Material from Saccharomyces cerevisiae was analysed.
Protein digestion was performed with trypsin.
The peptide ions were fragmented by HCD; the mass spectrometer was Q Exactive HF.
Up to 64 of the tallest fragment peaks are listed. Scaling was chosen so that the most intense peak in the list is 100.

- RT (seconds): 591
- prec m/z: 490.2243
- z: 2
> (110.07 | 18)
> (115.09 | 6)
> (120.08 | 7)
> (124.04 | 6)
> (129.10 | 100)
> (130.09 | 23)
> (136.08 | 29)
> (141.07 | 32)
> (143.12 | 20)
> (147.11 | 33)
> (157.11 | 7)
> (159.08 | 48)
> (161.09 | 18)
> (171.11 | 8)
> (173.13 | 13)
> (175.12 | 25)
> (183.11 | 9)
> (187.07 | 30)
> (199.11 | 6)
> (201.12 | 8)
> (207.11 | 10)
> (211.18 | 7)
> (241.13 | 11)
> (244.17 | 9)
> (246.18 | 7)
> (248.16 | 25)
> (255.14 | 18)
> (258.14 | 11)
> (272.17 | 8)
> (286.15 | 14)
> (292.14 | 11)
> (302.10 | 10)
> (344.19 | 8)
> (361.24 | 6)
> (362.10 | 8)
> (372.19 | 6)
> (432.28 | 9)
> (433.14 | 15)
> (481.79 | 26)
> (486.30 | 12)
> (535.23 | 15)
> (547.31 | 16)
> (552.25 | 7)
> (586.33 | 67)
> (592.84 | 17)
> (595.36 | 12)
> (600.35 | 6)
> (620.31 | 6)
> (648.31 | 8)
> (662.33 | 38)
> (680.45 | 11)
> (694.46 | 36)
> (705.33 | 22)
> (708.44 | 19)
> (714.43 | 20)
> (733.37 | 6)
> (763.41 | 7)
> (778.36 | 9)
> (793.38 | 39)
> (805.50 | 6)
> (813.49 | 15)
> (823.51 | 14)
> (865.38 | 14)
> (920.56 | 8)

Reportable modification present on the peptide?
None.

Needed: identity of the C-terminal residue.
Lysine, symbol K.

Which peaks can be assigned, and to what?
mz,ion
147.11,y1
248.16,y2
361.24,y3
432.28,y4
547.31,y5
662.33,y6
793.38,y7
187.07,b2
433.14,b4
129.10,y1-H2O
130.09,y1-NH3
159.08,a2
302.10,int(DDA)
362.10,int(MDD)

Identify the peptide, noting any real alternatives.
GEMDDAITK - 99%

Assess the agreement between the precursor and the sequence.
The deviation from the calculated m/z of 490.2237 is +1.3 ppm.

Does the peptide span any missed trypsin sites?
No, none.

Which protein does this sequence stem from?
Peroxisomal membrane protein import receptor PEX19 (PEX19, Q07418), residues 206 to 214.

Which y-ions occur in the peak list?
y1, y2, y3, y4, y5, y6 and y7.